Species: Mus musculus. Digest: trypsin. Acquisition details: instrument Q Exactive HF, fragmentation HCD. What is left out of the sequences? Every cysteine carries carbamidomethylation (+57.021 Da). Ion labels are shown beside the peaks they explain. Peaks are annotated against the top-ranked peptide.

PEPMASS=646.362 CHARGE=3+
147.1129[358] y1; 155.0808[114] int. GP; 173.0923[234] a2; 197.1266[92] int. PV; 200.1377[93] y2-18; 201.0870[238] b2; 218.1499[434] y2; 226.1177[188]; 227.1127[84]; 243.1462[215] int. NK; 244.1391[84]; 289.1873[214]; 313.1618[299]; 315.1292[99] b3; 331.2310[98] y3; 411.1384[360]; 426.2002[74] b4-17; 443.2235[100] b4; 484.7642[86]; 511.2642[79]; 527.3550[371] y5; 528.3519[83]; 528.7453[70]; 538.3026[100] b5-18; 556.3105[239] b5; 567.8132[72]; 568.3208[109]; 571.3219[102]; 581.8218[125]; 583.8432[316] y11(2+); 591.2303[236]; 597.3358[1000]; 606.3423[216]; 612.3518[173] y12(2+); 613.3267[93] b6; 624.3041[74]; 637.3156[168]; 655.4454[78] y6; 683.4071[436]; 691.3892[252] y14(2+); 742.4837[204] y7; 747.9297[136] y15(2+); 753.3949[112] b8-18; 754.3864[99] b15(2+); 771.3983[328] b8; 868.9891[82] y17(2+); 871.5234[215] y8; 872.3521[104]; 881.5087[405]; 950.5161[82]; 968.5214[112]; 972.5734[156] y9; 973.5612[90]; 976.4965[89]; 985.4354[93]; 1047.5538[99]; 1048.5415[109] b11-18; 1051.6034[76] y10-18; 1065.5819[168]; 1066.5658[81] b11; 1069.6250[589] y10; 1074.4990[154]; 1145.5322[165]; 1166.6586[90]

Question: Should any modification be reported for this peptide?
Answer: Modifications to report: none.

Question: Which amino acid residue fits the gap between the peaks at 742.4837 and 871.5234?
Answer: A gap of 129.0397 fits glutamate (E), residue mass 129.0426.

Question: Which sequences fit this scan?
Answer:
* AENKIGTGPPTESKPVIAK (firm, 99%)

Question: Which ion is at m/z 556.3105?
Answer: The identity of the m/z 556.3105 peak is b5: the first 5 residues (AENKI), charge 1+.

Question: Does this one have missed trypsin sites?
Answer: Cleavage was missed after K4, for a total of 1.